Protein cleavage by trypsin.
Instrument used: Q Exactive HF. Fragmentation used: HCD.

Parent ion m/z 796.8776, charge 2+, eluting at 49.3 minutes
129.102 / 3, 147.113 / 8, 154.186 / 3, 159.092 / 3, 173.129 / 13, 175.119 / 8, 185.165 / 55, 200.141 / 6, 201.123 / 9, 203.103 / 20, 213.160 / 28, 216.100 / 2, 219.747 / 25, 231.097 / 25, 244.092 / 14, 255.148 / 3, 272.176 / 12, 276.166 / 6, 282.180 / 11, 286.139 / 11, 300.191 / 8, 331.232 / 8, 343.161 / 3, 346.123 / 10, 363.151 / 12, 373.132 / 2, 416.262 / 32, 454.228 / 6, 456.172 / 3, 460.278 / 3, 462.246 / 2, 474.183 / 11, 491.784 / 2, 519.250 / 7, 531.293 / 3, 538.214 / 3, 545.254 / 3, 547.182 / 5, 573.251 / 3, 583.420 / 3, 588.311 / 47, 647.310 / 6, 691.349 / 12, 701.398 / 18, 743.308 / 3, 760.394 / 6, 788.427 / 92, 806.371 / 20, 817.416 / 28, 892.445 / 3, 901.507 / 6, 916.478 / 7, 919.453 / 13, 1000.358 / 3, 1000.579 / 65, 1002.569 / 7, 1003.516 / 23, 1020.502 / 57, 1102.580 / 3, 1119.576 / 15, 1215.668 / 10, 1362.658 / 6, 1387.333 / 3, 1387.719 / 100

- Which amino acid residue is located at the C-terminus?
  K, that is, lysine.

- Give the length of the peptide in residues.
  The peptide has 14 residues.

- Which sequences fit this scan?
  {"TEDQVTIDC(+57.02)AEAIK": "99%"}

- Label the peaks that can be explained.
  129.10,y1-H2O
147.11,y1
203.10,a2
231.10,b2
331.23,y3
343.16,internal DQV
346.12,b3
373.13,internal EDQ
456.17,b4-H2O
460.28,y4
474.18,b4
545.25,a5
573.25,b5
691.35,y6
806.37,y7
919.45,y8
1020.50,y9
1119.58,y10
1362.66,y12

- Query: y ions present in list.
  y1, y3, y4, y6, y7, y8, y9, y10 and y12.

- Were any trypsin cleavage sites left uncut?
  None present.